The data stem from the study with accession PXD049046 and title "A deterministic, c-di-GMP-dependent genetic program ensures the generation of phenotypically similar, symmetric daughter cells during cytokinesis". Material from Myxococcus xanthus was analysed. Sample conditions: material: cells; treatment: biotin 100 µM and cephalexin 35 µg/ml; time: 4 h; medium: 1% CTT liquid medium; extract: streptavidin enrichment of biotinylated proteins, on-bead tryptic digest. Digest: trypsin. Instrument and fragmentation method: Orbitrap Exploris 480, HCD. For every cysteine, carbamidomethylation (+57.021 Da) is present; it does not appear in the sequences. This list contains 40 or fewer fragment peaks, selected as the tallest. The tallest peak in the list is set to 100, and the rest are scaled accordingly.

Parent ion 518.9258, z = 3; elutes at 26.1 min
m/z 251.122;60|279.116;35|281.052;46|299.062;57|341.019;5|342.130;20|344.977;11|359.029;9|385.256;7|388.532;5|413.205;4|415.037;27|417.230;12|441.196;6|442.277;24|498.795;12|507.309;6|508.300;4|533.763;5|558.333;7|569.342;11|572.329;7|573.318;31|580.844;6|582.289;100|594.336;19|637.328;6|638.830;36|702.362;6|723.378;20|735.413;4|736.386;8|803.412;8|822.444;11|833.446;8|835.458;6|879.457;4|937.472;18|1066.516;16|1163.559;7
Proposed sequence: FMLPEDVESGFRK (0.99)
PTMs: none; Chemical formula: C70H107N17O21S; Precursor mass error: +0.5 ppm; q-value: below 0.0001; Protein match: Acetyltransferase, GNAT family (MXAN_2367, Q1D9T6); Organism: Myxococcus xanthus; Observed mass: 1553.756 Da; Order not shown by the fragments: F1-M2, S9-K13
Peak assignments: 251.122 a2, 279.116 b2, 342.130 PED internal, 441.196 PEDV internal, 533.763 y9^2+, 582.289 y10^2+, 594.336 y5, 638.830 y11^2+, 723.378 y6, 822.444 y7, 937.472 y8, 1066.516 y9, 1163.559 y10
Probably co-isolated: IREAVKAEVFQTEMGPLR/4 at m/z 519.28, with 385.256 y3, 442.277 y4, 569.342 b5, 573.318 y5, 702.362 y6, 803.412 y7